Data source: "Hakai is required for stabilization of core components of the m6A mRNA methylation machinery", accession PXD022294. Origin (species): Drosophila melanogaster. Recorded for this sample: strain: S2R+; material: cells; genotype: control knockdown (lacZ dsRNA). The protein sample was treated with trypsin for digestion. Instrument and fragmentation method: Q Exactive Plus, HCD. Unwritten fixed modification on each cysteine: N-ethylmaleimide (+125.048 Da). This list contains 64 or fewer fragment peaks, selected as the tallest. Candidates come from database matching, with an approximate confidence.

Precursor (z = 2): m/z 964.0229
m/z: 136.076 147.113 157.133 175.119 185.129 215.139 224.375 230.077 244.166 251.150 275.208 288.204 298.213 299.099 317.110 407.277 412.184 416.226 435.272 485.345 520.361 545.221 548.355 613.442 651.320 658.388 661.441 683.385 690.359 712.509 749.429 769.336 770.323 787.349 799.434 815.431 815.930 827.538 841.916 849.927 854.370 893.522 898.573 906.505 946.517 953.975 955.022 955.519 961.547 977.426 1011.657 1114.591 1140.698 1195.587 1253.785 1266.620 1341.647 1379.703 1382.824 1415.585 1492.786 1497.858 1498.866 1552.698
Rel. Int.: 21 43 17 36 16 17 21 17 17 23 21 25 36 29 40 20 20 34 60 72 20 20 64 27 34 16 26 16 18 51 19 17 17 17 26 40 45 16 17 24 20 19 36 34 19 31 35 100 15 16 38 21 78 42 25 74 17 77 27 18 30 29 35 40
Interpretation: DNSLDEIELADVKPIKK
Reliability: firm
Calculated monoisotopic mass: 1926.0310 Da; Mass error: +0.1 ppm; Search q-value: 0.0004; Protein: Cleavage and polyadenylation specificity factor subunit 1 (Cpsf160, Q9V726); Measured neutral mass: 1926.031 Da
Fragment matches: 147.11 (y1); 157.13 (int LA-28); 185.13 (int LA); 230.08 (b2); 275.21 (y2); 299.10 (b3-18); 317.11 (b3); 412.18 (b4-18); 485.35 (y4); 545.22 (b5); 613.44 (y5); 712.51 (y6); 749.43 (y13^2); 769.34 (b7-18); 770.32 (b7-17); 787.35 (b7); 827.54 (y7); 898.57 (y8); 906.51 (y16^2); 955.02 (precursor-18^2); 955.52 (precursor-17^2); 1011.66 (y9); 1140.70 (y10); 1253.79 (y11); 1382.82 (y12); 1497.86 (y13); 1498.87 (y13 M+1)